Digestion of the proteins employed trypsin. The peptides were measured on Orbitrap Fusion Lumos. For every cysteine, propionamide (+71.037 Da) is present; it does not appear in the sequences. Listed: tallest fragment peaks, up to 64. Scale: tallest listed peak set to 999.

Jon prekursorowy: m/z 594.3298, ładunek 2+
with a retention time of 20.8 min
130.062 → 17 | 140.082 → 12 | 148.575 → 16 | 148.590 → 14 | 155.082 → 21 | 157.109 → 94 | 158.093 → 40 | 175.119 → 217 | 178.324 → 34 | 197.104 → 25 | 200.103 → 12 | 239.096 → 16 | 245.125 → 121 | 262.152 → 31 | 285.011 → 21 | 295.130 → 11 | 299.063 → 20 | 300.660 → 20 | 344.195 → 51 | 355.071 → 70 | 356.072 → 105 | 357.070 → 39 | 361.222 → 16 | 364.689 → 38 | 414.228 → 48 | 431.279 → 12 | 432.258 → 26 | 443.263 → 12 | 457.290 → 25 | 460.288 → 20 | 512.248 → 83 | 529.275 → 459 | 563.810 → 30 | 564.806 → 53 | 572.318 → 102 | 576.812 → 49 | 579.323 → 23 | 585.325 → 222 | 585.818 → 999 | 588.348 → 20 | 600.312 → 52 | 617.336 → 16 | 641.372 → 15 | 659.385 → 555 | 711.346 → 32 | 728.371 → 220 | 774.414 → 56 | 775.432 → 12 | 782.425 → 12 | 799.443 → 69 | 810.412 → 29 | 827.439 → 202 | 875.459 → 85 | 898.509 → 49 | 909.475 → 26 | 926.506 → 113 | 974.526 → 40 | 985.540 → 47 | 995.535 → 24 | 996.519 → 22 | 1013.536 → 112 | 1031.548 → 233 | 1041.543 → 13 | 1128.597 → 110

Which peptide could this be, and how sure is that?
- RGVTDAQVVSR (99%)

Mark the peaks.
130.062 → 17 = unknown | 140.082 → 12 = unknown | 148.575 → 16 = unknown | 148.590 → 14 = unknown | 155.082 → 21 = unknown | 157.109 → 94 = y1-H2O | 158.093 → 40 = y1-NH3 | 175.119 → 217 = y1 | 178.324 → 34 = unknown | 197.104 → 25 = b2-NH3 | 200.103 → 12 = internal AQ | 239.096 → 16 = unknown | 245.125 → 121 = y2-NH3 | 262.152 → 31 = y2 | 285.011 → 21 = unknown | 295.130 → 11 = unknown | 299.063 → 20 = unknown | 300.660 → 20 = b6++ | 344.195 → 51 = y3-NH3 | 355.071 → 70 = unknown | 356.072 → 105 = unknown | 357.070 → 39 = unknown | 361.222 → 16 = y3 | 364.689 → 38 = b7++ | 414.228 → 48 = b8++ | 431.279 → 12 = unknown | 432.258 → 26 = unknown | 443.263 → 12 = y4-NH3 | 457.290 → 25 = unknown | 460.288 → 20 = y4 | 512.248 → 83 = b5-NH3 | 529.275 → 459 = b5 | 563.810 → 30 = unknown | 564.806 → 53 = unknown | 572.318 → 102 = a6 | 576.812 → 49 = unknown | 579.323 → 23 = unknown | 585.325 → 222 = parent-H2O++ | 585.818 → 999 = parent-NH3++ | 588.348 → 20 = y5 | 600.312 → 52 = b6 | 617.336 → 16 = unknown | 641.372 → 15 = y6-H2O | 659.385 → 555 = y6 | 711.346 → 32 = b7-NH3 | 728.371 → 220 = b7 | 774.414 → 56 = y7 | 775.432 → 12 = unknown | 782.425 → 12 = unknown | 799.443 → 69 = a8 | 810.412 → 29 = b8-NH3 | 827.439 → 202 = b8 | 875.459 → 85 = y8 | 898.509 → 49 = a9 | 909.475 → 26 = b9-NH3 | 926.506 → 113 = b9 | 974.526 → 40 = y9 | 985.540 → 47 = a10 | 995.535 → 24 = b10-H2O | 996.519 → 22 = b10-NH3 | 1013.536 → 112 = b10 | 1031.548 → 233 = y10 | 1041.543 → 13 = unknown | 1128.597 → 110 = unknown

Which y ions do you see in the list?
y1, y2, y3, y4, y5, y6, y7, y8, y9 and y10.

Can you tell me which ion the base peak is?
The annotation at m/z 585.818 is parent-NH3++, which stands for the whole peptide after loss of ammonia.